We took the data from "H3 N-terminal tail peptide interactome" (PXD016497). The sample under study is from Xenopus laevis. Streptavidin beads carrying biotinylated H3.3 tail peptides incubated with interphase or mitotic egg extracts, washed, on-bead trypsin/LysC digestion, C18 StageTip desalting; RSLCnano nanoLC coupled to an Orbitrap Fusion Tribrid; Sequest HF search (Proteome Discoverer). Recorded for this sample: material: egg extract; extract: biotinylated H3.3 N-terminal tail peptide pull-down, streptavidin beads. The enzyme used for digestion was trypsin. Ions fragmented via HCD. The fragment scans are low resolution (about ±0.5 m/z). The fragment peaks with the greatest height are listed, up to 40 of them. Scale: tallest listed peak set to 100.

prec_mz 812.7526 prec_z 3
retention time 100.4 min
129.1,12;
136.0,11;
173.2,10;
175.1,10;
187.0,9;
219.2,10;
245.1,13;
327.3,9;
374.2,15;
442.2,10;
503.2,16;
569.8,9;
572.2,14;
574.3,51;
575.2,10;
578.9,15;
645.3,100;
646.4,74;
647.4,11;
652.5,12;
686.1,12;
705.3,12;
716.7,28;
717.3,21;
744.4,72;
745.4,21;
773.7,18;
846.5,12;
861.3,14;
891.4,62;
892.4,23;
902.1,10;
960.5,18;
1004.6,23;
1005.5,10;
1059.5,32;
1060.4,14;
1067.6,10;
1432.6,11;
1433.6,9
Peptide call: SGSLNIKEDDPFELFVAATNIR (0.99)
Precursor error: +1.1 ppm
Intensity explained: 68%
Order taken from the database: S1-L4, N5-I6, K7-D10, T19-I21
Peak labels: 645.3 y6, 744.4 y7, 891.4 y8, 574.3 y5, 1059.5 b10, 716.7 b13++, 892.4 y8 iso1, 1004.6 y9, 745.4 y7 iso1, 773.7 b14++, 503.2 y4, 578.9 b11++, 572.2 b6, 1060.4 b10 iso1, 652.5 b12++, 1432.6 b13, 175.1 y1, 173.2 b4++, 442.2 b5-NH3, 1005.5 y9 iso1, 575.2 y5 iso1, 569.8 b11-H2O++, 1433.6 b13 iso1